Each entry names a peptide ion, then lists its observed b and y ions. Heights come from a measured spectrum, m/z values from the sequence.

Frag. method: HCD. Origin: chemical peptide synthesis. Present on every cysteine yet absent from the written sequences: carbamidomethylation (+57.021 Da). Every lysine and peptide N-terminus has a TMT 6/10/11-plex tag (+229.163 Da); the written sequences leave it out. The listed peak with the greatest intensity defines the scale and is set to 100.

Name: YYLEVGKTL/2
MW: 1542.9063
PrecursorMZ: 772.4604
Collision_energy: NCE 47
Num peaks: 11
393.23 100 b1
556.30 67 b2
590.41 5 y3
647.43 17 y4
669.38 33 b3
746.50 8 y5
798.42 40 b4
875.54 4 y6
897.49 5 b5
954.51 4 b6
988.62 2 y7

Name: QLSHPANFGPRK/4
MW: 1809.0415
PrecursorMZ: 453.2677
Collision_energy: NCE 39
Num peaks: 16
120.08 4 F immonium
343.73 2 y4^2
348.21 2 b4^2
358.23 21 b1
372.56 5 y8^3
376.28 18 y1
417.26 3 y5^2
418.24 1 y9^3
432.25 2 b6^2
471.31 18 b2
474.28 14 y6^2
489.27 3 b7^2
509.80 34 y7^2
558.34 100 b3
626.86 2 y9^2
695.40 4 b4

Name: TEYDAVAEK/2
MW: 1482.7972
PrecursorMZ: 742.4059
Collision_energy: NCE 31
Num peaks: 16
331.22 19 b1
376.28 40 y1
460.26 33 b2
505.32 19 y2
576.36 41 y3
623.32 16 b3
675.42 16 y4
738.35 100 b4
746.46 88 y5
809.39 23 b5
861.49 20 y6
908.46 34 b6
979.49 18 b7
1024.55 24 y7
1108.54 24 b8
1153.59 17 y8

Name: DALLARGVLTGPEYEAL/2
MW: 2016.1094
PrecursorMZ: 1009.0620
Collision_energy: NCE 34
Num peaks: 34
132.10 13 y1
203.14 11 y2
332.18 1 y3
345.20 55 b1
416.23 29 b2
495.24 2 y4
513.32 6 b8^2
529.32 30 b3
569.86 10 b9^2
620.38 10 b10^2
642.40 20 b4
648.90 17 b11^2
697.42 11 b12^2
713.44 12 b5
721.34 3 y6
761.94 100 b13^2
778.36 3 y7
843.47 44 b14^2
869.54 5 b6
879.41 2 y8
908.00 77 b15^2
926.56 2 b7
943.51 24 b16^2
1025.63 6 b8
1138.71 7 b9
1239.76 5 b10
1296.78 7 b11
1304.68 2 y12
1375.72 4 y13
1488.81 5 y14
1522.88 7 b13
1601.89 3 y15
1672.93 9 y16
1814.98 1 b15

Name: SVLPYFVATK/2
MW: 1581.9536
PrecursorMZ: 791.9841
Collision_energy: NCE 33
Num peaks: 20
317.20 17 b1
376.28 15 y1
416.27 50 b2
477.32 17 y2
527.81 4 y7^2
529.35 100 b3
548.36 26 y3
584.35 3 y8^2
626.41 2 b4
647.43 12 y4
789.47 11 b5
794.50 13 y5
936.54 11 b6
957.56 6 y6
1035.61 12 b7
1054.61 88 y7
1106.64 7 b8
1167.70 17 y8
1207.69 4 b9
1266.77 6 y9

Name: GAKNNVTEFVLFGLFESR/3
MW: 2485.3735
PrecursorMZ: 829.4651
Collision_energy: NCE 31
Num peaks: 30
120.08 7 F immonium
175.12 12 y1
262.15 37 y2
358.25 2 b3^2
391.19 5 y3
415.27 5 b4^2
472.29 28 b5^2
521.82 60 b6^2
538.26 7 y4
572.35 35 b7^2
636.87 77 b8^2
651.35 7 y5
708.37 37 y6
710.40 84 b9^2
759.94 100 b10^2
816.48 74 b11^2
855.44 49 y7
890.01 21 b12^2
918.52 28 b13^2
968.52 53 y8
975.07 14 b14^2
1042.64 7 b6
1048.60 5 b15^2
1067.59 30 y9
1113.12 14 b16^2
1156.64 7 b17^2
1214.66 21 y10
1343.70 16 y11
1444.75 21 y12
1543.82 5 y13

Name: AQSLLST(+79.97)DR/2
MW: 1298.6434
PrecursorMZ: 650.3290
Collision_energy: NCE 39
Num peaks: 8
175.12 100 y1
290.15 26 y2
301.21 28 b1
429.27 22 b2
516.30 42 b3
629.38 61 b4
742.47 40 b5
829.50 4 b6

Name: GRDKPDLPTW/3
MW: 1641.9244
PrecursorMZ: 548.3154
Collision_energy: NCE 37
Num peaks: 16
205.10 9 y1
222.15 1 b2^2
279.66 7 b3^2
306.14 9 y2
403.20 12 y3
458.29 4 b4^2
506.82 2 b5^2
516.28 9 y4
543.31 5 y7^2
558.32 8 b3
564.33 100 b6^2
620.87 14 b7^2
669.40 6 b8^2
719.92 5 b9^2
1085.62 3 y7
1127.66 1 b6

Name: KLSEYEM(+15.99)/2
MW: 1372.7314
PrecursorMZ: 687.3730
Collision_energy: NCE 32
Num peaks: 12
166.05 15 y1
295.10 4 y2
458.16 3 y3
458.80 41 b4^2
540.33 37 b5^2
587.43 8 b1
604.85 100 b6^2
700.51 5 b2
787.54 3 b3
916.59 10 b4
1079.65 6 b5
1208.69 8 b6